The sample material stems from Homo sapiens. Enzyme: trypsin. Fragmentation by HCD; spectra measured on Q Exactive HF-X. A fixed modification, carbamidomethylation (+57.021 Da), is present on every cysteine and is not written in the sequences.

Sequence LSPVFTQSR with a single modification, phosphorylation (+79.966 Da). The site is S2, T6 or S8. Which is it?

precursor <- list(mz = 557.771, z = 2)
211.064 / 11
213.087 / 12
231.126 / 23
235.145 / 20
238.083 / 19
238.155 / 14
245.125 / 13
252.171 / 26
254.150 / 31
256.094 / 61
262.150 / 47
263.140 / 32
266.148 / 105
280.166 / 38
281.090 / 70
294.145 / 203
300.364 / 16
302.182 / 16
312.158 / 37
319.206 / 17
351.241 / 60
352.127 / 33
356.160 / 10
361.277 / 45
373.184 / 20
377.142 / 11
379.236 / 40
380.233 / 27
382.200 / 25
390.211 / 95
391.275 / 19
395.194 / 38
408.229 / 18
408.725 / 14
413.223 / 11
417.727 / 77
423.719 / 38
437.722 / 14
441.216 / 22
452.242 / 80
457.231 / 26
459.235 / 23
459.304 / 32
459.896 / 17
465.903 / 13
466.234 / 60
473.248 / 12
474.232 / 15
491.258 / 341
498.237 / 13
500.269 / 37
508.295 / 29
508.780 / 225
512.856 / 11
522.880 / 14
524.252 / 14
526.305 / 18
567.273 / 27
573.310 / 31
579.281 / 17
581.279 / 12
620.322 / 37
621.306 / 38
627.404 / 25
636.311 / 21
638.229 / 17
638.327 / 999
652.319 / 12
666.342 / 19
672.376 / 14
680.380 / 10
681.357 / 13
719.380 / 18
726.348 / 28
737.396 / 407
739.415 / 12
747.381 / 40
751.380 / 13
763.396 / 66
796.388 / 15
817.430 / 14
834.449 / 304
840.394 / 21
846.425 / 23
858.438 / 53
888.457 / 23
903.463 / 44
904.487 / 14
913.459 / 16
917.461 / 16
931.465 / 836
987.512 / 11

y(4) at 491.258, y(5) at 638.327 and y(6) at 737.396 can be explained by S2 but not by T6. y(4) at 491.258, y(5) at 638.327 and y(6) at 737.396: consistent with S2, not with S8. The modification is assigned to S2: LS[+79.9663]PVFTQSR.

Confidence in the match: 0.99
Assignments:
- 638.33: y(5)
- 737.40: y(6)
- 491.26: y(4)
- 834.45: y(7)
- 508.78: precursor-H3PO4++
- 390.21: y(3)
- 452.24: y(8)-H3PO4++
- 417.73: y(7)++
- 281.09: b(2)
- 262.15: y(2)
- 903.46: y(8)-H3PO4
- 379.24: b(4)-H3PO4
- 280.17: b(3)-H3PO4
- 621.31: y(5)-NH3
- 620.32: y(5)-H2O
- 373.18: y(3)-NH3
- 719.38: y(6)-H2O
- 526.31: b(5)-H3PO4
- 474.23: y(4)-NH3
- 408.73: y(7)-H2O++
- 817.43: y(7)-NH3
- 245.13: y(2)-NH3
- 473.25: y(4)-H2O